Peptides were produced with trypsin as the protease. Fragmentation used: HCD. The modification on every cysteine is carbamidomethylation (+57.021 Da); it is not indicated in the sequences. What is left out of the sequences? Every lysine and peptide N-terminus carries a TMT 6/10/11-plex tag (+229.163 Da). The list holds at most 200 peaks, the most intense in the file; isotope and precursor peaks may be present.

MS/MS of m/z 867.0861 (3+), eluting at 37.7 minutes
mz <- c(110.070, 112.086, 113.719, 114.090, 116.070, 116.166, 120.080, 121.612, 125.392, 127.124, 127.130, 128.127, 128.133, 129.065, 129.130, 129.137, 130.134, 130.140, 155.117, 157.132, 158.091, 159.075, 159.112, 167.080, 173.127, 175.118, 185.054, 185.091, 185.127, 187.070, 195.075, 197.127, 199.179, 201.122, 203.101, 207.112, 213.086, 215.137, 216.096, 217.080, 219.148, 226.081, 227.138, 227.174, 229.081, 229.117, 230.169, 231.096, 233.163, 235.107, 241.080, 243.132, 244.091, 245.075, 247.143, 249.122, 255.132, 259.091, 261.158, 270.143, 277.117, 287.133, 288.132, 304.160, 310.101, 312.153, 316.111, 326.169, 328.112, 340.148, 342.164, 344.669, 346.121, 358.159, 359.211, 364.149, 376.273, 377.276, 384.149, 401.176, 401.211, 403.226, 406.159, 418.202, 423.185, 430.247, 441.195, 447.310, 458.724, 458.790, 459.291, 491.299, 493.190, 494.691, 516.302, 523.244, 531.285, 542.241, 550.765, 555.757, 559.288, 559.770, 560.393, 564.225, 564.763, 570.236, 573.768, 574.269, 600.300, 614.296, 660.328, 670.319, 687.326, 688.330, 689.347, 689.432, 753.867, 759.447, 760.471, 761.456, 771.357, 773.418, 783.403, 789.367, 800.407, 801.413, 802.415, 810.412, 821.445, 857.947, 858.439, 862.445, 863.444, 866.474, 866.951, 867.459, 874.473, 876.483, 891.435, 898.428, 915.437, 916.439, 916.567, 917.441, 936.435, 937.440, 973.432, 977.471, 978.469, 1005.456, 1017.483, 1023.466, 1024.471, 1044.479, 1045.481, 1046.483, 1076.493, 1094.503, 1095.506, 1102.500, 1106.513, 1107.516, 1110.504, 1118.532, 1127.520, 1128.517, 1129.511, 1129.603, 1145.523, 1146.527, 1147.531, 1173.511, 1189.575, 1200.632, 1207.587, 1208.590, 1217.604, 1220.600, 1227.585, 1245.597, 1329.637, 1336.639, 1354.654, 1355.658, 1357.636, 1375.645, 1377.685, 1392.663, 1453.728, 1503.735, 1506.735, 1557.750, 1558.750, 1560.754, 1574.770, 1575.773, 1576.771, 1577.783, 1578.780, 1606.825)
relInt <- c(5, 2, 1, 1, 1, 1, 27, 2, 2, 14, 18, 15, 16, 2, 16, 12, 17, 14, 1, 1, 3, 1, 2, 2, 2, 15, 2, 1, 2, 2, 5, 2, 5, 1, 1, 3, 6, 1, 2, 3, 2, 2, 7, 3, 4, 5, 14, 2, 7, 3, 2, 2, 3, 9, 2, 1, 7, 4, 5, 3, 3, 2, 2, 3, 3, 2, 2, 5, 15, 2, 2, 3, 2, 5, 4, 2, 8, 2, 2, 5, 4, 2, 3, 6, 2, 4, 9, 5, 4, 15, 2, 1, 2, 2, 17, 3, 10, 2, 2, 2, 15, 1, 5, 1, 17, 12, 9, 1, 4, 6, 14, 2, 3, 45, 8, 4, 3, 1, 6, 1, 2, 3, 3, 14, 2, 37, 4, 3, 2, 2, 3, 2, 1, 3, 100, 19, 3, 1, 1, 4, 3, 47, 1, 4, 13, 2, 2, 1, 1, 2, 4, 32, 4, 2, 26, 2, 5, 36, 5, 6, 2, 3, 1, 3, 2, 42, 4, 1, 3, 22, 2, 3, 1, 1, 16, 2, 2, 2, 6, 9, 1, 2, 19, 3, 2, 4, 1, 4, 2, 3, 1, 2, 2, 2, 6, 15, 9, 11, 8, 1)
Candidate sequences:
  EAEELDETVFLASFEEINER: 0.99
Modified residues: only the fixed ones; Elemental formula: C111[13C]4H176N25[15N]O42; Theoretical neutral mass: 2598.2540 Da; Matched intensity: 62%; Bond coverage: 19 of 19
Ions assigned:
112.086 → imm(R-NH3)
120.080 → imm(F)
127.124 → tag reporter
127.130 → tag reporter
128.127 → tag reporter
128.133 → tag reporter
129.130 → tag reporter
129.137 → tag reporter
130.134 → tag reporter
130.140 → tag reporter
157.132 → internal-LA-CO
158.091 → y1-NH3
159.075 → internal-AS
173.127 → internal-TV-CO
175.118 → y1
185.127 → internal-LA
201.122 → internal-TV
203.101 → internal-ET-CO
207.112 → internal-SF-CO
213.086 → internal-ET-H2O
215.137 → internal-EL-CO
216.096 → internal-NE-CO
217.080 → internal-DE-CO
219.148 → internal-VF-CO
226.081 → internal-NE-H2O
229.117 → internal-LD
230.169 → whole tag
231.096 → internal-ET
233.163 → internal-FL-CO
235.107 → internal-SF
241.080 → internal-EE-H2O
243.132 → internal-EL
244.091 → internal-NE
245.075 → internal-DE
247.143 → internal-VF
249.122 → internal-FE-CO
259.091 → internal-EE
261.158 → internal-FL
277.117 → internal-FE
287.133 → y2-NH3
304.160 → y2
328.112 → internal-DET-H2O
340.148 → internal-ELD-H2O
346.121 → internal-DET
358.159 → internal-ELD
359.211 → b1
364.149 → internal-SFE
401.176 → y3-NH3
406.159 → internal-FEE
418.202 → y3
430.247 → b2
493.190 → internal-SFEE
531.285 → y4
559.288 → b3
660.328 → y5
670.319 → b4-H2O
688.330 → b4
771.357 → y6-H2O
773.418 → a5
783.403 → b5-H2O
789.367 → y6
801.413 → b5
802.415 → b5 iso1
898.428 → b6-H2O
916.439 → b6
917.441 → b6 iso1
936.435 → y7
937.440 → y7 iso1
1005.456 → y8-H2O
1017.483 → a7
1023.466 → y8
1024.471 → y8 iso1
1045.481 → b7
1046.483 → b7 iso1
1076.493 → y9-H2O
1094.503 → y9
1095.506 → y9 iso1
1118.532 → a8
1128.517 → b8-H2O
1129.511 → b8-H2O iso1
1146.527 → b8
1147.531 → b8 iso1
1189.575 → y10-H2O
1207.587 → y10
1208.590 → y10 iso1
1217.604 → a9
1227.585 → b9-H2O
1245.597 → b9
1336.639 → y11-H2O
1354.654 → y11
1355.658 → y11 iso1
1392.663 → b10
1453.728 → y12